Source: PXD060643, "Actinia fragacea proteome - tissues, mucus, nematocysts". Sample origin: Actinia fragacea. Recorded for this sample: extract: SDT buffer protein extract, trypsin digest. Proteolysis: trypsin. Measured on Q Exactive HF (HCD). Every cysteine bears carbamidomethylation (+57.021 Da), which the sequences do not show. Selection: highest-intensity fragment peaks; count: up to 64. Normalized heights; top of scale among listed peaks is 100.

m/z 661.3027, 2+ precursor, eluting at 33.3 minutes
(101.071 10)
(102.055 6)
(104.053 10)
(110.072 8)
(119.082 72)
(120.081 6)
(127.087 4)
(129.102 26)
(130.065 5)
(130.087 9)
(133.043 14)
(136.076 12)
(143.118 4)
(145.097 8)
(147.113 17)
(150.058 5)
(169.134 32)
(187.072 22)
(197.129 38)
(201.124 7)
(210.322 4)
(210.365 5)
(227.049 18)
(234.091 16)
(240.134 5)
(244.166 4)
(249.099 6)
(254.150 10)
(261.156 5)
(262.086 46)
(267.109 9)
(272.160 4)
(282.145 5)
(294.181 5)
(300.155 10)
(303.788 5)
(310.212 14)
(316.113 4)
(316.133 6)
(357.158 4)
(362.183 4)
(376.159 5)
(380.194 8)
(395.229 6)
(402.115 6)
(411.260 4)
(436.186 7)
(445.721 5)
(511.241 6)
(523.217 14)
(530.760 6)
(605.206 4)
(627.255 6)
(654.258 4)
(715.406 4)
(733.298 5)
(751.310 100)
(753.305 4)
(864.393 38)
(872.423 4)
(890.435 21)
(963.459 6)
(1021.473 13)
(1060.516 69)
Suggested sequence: TCPVLPMSCEK
Match confidence: 99%
Theoretical neutral mass: 1320.5876 Da
Explained intensity: 58%
Bonds covered: 8 of 10
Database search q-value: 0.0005
Protein match: Uncharacterized protein LOC116296511 (LOC116296511, A0A6P8HYL2)
Position in protein: 176-186
Observed mass: 1320.591 Da
Order not shown by the fragments: T1-C2, C9-E10
Marked peaks:
102.055 immonium E
104.053 immonium M
129.102 y1-H2O
130.087 y1-NH3
133.043 immonium C(cam)
147.113 y1
169.134 internal-PV-CO
197.129 internal-PV
234.091 a2
262.086 b2
310.212 internal-PVL
316.133 internal-PMS
357.158 internal-CPV
376.159 y6^2
436.186 y3
523.217 y4
530.760 y9^2
605.206 internal-PMSCE
654.258 y5
733.298 y6-H2O
751.310 y6
864.393 y7
963.459 y8
1060.516 y9